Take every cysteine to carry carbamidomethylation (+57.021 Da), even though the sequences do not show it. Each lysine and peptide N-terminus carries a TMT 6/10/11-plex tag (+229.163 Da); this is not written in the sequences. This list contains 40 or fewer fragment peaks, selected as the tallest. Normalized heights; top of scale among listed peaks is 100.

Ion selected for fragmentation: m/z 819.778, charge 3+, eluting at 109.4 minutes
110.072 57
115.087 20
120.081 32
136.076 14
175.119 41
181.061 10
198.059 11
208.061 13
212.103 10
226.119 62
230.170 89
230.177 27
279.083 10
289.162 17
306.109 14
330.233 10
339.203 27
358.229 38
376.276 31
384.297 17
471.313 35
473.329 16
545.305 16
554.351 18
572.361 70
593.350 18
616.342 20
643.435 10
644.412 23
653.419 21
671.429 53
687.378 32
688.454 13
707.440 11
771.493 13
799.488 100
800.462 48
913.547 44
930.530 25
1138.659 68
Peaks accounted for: 175.119 [y1] | 545.305 [y4] | 616.342 [y5] | 687.378 [y6] | 800.462 [y7] | 913.547 [y8] | 1138.659 [y10] | 358.229 [b1] | 471.313 [b2] | 572.361 [b3] | 671.429 [b4] | 799.488 [b5] | 930.530 [b6] | 554.351 [b3-18] | 653.419 [b4-18] | 330.233 [a1] | 643.435 [a4] | 771.493 [a5] | 212.103 [int(NP)] | 226.119 [int(PQ)] | 279.083 [int(MM(+15.99))] | 339.203 [int(PQI)] | 230.170 [intact tag]
Top candidate: QLTVQMM(+15.99)QNPQILAALQER (95%)
PTMs: oxidation on M7
Intensity explained: 71%
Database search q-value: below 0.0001
Protein: Nucleosome assembly protein 1-like 1 (NAP1L1, P55209)
Neutral mass: 2456.312 Da

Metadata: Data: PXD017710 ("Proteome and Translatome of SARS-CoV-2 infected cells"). Species: Homo sapiens. Conditions of this sample: run type: fraction series; material: cells; fraction: 7. The protease used was trypsin. These are HCD spectra acquired on Q Exactive HF.